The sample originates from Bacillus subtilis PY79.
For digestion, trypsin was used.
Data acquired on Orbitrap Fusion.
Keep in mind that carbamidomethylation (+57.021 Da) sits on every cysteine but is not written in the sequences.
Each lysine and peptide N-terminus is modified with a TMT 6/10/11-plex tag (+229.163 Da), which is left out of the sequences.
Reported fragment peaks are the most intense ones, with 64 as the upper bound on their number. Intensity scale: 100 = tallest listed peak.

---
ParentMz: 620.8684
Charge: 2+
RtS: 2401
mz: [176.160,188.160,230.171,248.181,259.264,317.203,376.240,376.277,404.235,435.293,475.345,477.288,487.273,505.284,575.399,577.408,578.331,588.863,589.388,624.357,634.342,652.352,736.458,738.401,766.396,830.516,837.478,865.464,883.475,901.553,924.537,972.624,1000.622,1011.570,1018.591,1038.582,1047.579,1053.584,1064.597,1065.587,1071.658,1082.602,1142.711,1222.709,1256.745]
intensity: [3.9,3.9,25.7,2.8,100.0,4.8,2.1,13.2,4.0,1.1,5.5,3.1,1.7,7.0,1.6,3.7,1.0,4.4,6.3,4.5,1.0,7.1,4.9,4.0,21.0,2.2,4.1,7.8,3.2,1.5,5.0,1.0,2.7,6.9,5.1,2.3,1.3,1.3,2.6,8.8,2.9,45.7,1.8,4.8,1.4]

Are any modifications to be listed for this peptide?
Negative.

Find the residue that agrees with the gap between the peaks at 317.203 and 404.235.
Observed 87.032, residue mass 87.032, matched to serine (S).

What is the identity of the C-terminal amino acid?
K, that is, lysine.

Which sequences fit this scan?
SSTFNVK
Confidence in the match: 99%
Not ruled out: none

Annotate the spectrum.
{"230.171": "intact tag", "317.203": "b1", "376.240": "a2", "376.277": "y1", "404.235": "b2", "475.345": "y2", "477.288": "a3", "487.273": "b3-18", "505.284": "b3", "589.388": "y3", "624.357": "a4", "634.342": "b4-18", "652.352": "b4", "736.458": "y4", "738.401": "a5", "766.396": "b5", "865.464": "b6", "924.537": "y6"}